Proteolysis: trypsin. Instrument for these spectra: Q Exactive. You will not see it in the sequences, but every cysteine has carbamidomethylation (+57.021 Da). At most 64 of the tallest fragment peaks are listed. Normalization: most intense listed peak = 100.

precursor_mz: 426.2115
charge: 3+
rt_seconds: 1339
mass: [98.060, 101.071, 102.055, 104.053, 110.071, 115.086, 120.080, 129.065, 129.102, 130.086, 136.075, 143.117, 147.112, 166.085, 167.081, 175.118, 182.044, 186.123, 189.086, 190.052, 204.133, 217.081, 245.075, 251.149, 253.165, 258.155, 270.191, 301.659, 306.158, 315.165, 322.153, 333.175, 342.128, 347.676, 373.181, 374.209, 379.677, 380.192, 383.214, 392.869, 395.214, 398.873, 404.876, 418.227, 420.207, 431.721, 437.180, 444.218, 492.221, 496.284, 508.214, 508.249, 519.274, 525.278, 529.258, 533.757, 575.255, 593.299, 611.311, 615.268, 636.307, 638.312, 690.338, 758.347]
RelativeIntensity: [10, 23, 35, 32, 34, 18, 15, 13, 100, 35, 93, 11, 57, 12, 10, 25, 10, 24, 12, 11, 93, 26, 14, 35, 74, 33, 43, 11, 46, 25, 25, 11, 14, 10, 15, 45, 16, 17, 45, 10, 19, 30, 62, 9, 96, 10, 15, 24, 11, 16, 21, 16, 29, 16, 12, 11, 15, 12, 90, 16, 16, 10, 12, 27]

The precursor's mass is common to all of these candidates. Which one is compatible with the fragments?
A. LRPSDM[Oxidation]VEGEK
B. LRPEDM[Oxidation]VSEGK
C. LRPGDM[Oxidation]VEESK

It is B, LRPEDM[Oxidation]VSEGK. In terms of matched b and y ions, the counts are 3 for A, 11 for B and 3 for C.

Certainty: 99%
Explained peaks:
- 147.112: y1
- 204.133: y2
- 333.175: y3
- 420.207: y4
- 519.274: y5
- 270.191: b2
- 496.284: b4
- 611.311: b5
- 306.158: b5++
- 758.347: b6
- 379.677: b6++
- 129.102: y1-H2O
- 130.086: y1-NH3
- 186.123: y2-H2O
- 315.165: y3-H2O
- 253.165: b2-NH3
- 175.118: b3-H2O++
- 593.299: b5-H2O
- 404.876: precursor-CH4SO+++
- 189.086: internal SE-CO
- 217.081: internal SE
- 245.075: internal ED
- 342.128: internal PED
- 102.055: imm. E
- 104.053: imm. M
Probable co-eluting peptide: LHEQQM[Oxidation]ADMR/3 at m/z 425.52, with b2 251.149, b3 380.192, y4 492.221, b4 508.249, b5 636.307